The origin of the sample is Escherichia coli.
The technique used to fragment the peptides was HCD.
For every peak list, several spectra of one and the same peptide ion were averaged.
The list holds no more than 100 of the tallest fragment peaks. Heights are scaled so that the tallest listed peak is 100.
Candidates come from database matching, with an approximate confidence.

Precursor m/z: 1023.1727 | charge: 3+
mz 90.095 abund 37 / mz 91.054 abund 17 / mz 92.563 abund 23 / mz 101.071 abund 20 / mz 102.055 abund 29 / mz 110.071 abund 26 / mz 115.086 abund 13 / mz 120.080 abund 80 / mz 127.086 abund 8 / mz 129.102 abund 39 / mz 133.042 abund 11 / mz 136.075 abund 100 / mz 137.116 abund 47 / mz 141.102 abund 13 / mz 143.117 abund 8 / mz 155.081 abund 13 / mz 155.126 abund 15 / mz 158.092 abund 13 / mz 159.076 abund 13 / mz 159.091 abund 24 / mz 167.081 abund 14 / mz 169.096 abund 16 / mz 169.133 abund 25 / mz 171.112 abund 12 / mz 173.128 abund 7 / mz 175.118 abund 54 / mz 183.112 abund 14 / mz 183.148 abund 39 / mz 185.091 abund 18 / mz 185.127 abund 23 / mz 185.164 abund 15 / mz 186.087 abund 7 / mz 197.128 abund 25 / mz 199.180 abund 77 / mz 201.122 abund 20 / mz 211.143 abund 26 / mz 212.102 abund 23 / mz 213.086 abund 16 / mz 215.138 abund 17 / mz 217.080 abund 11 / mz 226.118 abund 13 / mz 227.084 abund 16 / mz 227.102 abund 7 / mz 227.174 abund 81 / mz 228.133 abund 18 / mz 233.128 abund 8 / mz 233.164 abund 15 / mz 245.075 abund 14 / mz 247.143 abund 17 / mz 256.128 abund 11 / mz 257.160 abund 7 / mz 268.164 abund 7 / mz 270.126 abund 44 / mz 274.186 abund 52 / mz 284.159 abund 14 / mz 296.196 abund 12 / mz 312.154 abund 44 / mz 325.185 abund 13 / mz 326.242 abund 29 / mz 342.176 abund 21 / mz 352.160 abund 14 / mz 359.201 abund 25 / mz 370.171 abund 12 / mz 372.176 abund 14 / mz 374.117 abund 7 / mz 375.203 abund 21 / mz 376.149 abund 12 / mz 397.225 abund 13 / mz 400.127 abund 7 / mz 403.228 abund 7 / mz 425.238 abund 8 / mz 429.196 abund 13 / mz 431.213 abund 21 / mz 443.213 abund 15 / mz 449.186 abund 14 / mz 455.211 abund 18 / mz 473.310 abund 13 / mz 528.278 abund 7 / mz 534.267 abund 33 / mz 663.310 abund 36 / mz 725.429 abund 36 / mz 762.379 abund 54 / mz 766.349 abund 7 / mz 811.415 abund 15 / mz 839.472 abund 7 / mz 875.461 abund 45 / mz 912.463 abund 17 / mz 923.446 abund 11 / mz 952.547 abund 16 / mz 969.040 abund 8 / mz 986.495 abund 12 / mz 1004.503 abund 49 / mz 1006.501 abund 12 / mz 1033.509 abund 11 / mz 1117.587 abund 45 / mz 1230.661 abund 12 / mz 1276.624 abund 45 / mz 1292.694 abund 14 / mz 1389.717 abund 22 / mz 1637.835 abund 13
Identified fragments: b2 = 227.17, imm(F) = 120.08, a2 = 199.18, y6 = 762.38, y1 = 175.12, y2 = 274.19, y8 = 1004.50, y9 = 1117.59, y7 = 875.46, y5 = 663.31, y4 = 534.27, b3 = 326.24, imm(E) = 102.06, internal-FLN = 375.20, internal-EEL = 372.18, y1-NH3 = 158.09, b4 = 473.31, y8-H2O = 986.50, y10 = 1230.66, imm(C(cam)) = 133.04, y2-NH3 = 257.16, internal-DEE = 374.12, y3 = 403.23
Leading candidate: IIVFLNKC(cam)DM(ox)VDDEELLELVEMEVR (very high, 99%)